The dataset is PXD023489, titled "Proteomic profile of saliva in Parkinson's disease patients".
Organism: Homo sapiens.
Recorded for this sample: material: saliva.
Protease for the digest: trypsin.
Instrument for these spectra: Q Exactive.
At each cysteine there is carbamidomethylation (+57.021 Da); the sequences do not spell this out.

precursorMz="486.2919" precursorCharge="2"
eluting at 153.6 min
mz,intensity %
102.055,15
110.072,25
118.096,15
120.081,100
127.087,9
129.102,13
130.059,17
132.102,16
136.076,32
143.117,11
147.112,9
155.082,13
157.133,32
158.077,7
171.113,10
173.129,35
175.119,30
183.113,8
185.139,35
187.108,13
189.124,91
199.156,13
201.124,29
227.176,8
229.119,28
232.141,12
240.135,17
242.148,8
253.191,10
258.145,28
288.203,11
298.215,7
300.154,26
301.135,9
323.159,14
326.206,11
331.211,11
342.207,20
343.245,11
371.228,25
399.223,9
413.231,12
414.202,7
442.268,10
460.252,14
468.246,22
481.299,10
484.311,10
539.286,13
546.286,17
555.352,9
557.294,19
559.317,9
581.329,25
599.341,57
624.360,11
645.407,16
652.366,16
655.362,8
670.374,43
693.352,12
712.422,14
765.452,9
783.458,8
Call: LSGLLDLALG, almost certain, 99%
Mods: none | Theoretical neutral mass: 970.5699 Da | Precursor mass error: -0.7 ppm | Intensity explained: 34% | Bond coverage: 7 of 9 | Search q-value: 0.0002 | Observed mass: 970.569 Da | Cleavage: one end was not made by the enzyme | Residues the ladder does not order: L1-S2, L9-G10
Peak identities: 189.124 (y2); 599.341 (b6); 173.129 (a2); 201.124 (b2); 258.145 (b3); 300.154 (internal-DLA); 371.228 (b4); 581.329 (b6-H2O); 240.135 (b3-H2O); 712.422 (b7); 171.113 (y2-H2O); 484.311 (b5); 399.223 (internal-GLLD); 765.452 (b8-H2O); 242.148 (y3-H2O); 783.458 (b8); 183.113 (b2-H2O); 298.215 (internal-LAL)